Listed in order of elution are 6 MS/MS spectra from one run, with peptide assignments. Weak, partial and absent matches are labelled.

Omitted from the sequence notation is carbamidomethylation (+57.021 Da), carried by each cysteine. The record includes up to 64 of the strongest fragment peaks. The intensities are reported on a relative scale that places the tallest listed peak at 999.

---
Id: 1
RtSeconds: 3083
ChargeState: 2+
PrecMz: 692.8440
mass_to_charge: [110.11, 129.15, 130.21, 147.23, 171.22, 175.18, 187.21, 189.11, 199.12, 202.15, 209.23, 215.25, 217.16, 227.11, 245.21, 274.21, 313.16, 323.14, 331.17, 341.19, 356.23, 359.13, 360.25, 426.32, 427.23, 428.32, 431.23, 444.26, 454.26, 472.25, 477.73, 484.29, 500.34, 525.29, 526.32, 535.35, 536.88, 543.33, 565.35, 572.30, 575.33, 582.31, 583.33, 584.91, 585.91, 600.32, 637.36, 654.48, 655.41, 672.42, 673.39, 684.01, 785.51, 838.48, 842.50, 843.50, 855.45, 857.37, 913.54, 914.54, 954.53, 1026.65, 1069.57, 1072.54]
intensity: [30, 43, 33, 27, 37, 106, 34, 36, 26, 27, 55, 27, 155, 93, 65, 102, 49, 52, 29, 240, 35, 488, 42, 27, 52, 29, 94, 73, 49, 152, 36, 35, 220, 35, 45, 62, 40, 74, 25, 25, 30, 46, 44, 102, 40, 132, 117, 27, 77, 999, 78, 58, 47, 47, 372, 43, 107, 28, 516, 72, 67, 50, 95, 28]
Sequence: [Acetyl]-DSNIAGIPGSAANR
ID confidence: 75%
Marked peaks:
- y1, 175.18
- a2, 217.16
- b2-H2O, 227.11
- b2, 245.21
- a3, 331.17
- b3-H2O, 341.19
- b3, 359.13
- y3, 360.25
- y4, 431.23
- a4, 444.26
- b4-H2O, 454.26
- b4, 472.25
- y5-H2O, 500.34
- b5-H2O, 525.29
- b5-NH3, 526.32
- b5, 543.33
- a6, 572.30
- y6, 575.33
- b6-H2O, 582.31
- b6, 600.32
- y7-H2O, 654.48
- y7-NH3, 655.41
- y7, 672.42
- y7 13C, 673.39
- p-H2O^2, 684.01
- y8, 785.51
- y9, 842.50
- y9 13C, 843.50
- y10, 913.54
- y10 13C, 914.54
- b10, 954.53
- y11, 1026.65

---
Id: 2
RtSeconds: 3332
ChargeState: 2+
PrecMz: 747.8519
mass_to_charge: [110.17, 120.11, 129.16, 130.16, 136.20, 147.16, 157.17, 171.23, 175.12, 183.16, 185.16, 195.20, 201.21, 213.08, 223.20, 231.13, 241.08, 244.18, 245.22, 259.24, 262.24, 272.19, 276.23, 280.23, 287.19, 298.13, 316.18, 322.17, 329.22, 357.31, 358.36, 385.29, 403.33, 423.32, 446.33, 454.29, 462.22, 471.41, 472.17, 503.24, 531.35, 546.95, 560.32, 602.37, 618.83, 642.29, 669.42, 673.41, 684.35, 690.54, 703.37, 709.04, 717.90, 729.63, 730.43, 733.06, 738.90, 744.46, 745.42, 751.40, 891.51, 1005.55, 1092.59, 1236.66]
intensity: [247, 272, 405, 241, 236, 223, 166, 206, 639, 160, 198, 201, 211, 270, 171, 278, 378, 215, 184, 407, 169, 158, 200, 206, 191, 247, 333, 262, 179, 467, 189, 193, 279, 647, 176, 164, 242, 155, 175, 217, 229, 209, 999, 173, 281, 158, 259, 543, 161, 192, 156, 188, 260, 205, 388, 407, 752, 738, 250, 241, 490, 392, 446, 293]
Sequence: [Acetyl]-DTGSSNFALHTFR
ID confidence: 85%
Marked peaks:
- imm. H, 110.17
- imm. F, 120.11
- y1-H2O, 157.17
- y1, 175.12
- a2, 231.13
- b2-H2O, 241.08
- b2, 259.24
- b3-H2O, 298.13
- b3, 316.18
- y2, 322.17
- y3, 423.32
- y7^2, 446.33
- a5, 462.22
- b5-H2O, 472.17
- y8^2, 503.24
- y9^2, 546.95
- y4, 560.32
- y11^2, 618.83
- y12^2, 669.42
- y5, 673.41
- p-H2O^2, 738.90
- y6, 744.46
- y6 13C, 745.42
- b7, 751.40
- y7, 891.51
- y8, 1005.55
- y9, 1092.59
- y11, 1236.66

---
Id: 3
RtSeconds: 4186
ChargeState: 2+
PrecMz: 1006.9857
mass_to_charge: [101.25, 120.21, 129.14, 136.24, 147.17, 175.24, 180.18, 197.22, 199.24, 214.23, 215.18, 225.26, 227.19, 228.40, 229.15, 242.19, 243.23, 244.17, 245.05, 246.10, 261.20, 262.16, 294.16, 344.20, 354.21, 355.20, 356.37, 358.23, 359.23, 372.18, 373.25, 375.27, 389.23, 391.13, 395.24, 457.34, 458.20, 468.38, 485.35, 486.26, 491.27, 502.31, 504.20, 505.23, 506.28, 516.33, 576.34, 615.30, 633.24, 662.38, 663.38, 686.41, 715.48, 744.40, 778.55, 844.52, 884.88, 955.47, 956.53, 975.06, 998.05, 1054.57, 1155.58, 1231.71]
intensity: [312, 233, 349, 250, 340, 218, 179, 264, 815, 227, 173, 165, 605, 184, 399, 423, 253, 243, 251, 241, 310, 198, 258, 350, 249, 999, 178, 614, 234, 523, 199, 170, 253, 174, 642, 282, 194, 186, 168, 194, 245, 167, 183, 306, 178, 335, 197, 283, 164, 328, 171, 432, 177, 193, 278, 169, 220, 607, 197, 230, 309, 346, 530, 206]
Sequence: LIQLM[Oxidation]NETVD[Dehydrated]GDYQTFK
ID confidence: 45%
Other possibilities: LIQLM[Oxidation]NETVDGD[Dehydrated]YQTFK - 45%
Marked peaks under the best match:
- imm. F, 120.21
- y1-H2O, 129.14
- imm. Y, 136.24
- y1, 147.17
- a2, 199.24
- b2, 227.19
- y2, 294.16
- b3, 355.20
- b3 13C, 356.37
- y3, 395.24
- b4, 468.38
- b5, 615.30
- y5, 686.41
- y8, 955.47
- y8 13C, 956.53
- p-H2O^2, 998.05
- y9, 1054.57
- y10, 1155.58

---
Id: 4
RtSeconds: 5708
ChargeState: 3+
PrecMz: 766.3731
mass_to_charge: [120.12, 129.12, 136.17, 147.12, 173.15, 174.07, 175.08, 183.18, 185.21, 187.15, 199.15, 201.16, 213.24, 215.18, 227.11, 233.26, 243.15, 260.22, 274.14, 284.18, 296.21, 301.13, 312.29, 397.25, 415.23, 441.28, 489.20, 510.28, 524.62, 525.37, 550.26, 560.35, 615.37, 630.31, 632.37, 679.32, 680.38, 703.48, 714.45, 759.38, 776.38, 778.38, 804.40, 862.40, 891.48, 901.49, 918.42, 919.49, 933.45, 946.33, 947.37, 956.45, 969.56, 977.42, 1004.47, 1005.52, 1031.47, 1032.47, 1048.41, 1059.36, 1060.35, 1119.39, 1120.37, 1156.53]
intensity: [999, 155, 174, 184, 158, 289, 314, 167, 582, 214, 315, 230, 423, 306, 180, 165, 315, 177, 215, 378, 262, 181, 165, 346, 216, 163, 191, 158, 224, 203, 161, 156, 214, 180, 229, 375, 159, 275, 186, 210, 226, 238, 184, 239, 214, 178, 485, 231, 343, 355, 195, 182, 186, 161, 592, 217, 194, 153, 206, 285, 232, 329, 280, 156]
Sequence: HYTVEEW[Dioxidation]AAFINTASADVLK
ID confidence: 90%
Marked peaks:
- imm. F, 120.12
- y1-H2O, 129.12
- imm. Y, 136.17
- y1, 147.12
- y2, 260.22
- b2, 301.13
- b7^2, 489.20
- b8^2, 524.62
- b9^2, 560.35
- y6-NH3, 615.37
- b5, 630.31
- y6, 632.37
- y7, 703.48
- b6, 759.38
- y8, 804.40
- y9-NH3, 901.49
- y9, 918.42
- y9 13C, 919.49
- b7, 977.42
- y10, 1031.47
- y10 13C, 1032.47
- b8, 1048.41
- b9, 1119.39
- b9 13C, 1120.37

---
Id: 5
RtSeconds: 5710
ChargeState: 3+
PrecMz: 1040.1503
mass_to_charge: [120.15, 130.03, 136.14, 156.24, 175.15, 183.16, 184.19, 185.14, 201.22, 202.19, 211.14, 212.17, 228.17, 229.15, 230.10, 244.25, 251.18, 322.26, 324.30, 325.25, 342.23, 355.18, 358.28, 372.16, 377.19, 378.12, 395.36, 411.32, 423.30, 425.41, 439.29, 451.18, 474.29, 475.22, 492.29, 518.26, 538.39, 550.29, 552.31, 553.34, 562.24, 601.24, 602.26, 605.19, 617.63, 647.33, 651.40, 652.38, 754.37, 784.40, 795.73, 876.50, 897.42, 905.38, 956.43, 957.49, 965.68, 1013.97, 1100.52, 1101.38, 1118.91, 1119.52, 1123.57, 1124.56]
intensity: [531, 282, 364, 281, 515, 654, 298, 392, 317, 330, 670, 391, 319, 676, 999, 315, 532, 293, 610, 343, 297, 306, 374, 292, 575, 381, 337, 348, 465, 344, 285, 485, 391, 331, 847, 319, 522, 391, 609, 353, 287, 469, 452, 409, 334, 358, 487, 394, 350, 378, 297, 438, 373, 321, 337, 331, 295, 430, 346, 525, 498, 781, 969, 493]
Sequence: unassigned

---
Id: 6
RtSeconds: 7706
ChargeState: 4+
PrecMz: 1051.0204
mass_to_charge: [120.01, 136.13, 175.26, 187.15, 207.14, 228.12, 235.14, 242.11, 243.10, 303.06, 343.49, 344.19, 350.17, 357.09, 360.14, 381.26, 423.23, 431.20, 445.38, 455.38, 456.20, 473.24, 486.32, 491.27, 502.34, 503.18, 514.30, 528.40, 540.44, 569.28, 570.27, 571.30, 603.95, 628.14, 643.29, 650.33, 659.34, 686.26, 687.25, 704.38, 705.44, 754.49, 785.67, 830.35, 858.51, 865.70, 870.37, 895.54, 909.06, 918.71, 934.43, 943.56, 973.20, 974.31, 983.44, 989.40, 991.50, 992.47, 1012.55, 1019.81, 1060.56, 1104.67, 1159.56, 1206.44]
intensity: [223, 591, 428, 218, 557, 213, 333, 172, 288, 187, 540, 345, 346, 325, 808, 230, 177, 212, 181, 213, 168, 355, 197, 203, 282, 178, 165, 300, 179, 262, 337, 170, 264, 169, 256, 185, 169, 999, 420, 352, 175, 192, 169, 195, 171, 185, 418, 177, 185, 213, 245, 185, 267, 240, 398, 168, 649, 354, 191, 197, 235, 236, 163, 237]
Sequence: not identified

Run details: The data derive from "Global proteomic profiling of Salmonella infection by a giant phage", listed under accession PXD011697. Conditions of this sample: organism: Salmonella enterica serovar Typhimurium; material: cells; medium: M9CA medium with glucose. Peptides were generated by digestion with trypsin. Spectrometer: Orbitrap Fusion Lumos. Fragment m/z values are accurate only to about 0.5.